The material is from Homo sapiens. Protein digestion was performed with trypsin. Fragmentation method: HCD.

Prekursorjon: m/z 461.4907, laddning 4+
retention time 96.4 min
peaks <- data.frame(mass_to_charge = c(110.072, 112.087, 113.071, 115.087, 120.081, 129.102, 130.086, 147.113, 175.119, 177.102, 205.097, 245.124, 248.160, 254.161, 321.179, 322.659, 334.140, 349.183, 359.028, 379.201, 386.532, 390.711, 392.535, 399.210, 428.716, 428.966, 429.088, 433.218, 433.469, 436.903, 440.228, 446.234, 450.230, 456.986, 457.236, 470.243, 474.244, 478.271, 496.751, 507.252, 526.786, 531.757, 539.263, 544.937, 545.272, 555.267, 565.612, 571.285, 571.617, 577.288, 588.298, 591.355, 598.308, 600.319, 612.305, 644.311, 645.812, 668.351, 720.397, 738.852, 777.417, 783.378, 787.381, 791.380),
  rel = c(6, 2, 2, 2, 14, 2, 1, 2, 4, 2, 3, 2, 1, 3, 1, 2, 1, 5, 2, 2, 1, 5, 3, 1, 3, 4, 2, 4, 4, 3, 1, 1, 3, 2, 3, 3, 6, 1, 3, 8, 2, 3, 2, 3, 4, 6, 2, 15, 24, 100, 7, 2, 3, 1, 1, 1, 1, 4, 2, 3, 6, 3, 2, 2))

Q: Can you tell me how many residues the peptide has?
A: Its length is 15 residues.

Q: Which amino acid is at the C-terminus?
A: Residue: arginine (R).

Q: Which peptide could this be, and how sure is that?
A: IPRWDLDRFHGTSSR, probability 99%

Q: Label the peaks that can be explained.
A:
- 577.288: y14^3
- 120.081: immonium F
- 507.252: y5
- 588.298: y10^2
- 110.072: immonium H
- 474.244: y8^2
- 555.267: int PRWD
- 349.183: y3
- 433.218: y14^4
- 433.469: y14^4 isotope
- 545.272: y13^3 isotope
- 175.119: y1
- 668.351: b5
- 738.852: y12^2
- 544.937: y13^3
- 392.535: y10^3
- 254.161: int PR
- 450.230: y4
- 457.236: precursor-NH3^4
- 783.378: int PRWDLD
- 531.757: y9^2
- 526.786: b8^2
- 456.986: precursor-H2O^4
- 245.124: y2-NH3
- 322.659: y6^2
- 791.380: y7
- 112.087: immonium R-NH3
- 644.311: y6
- 600.319: b9^2
- 446.234: b10^3
- 645.812: y11^2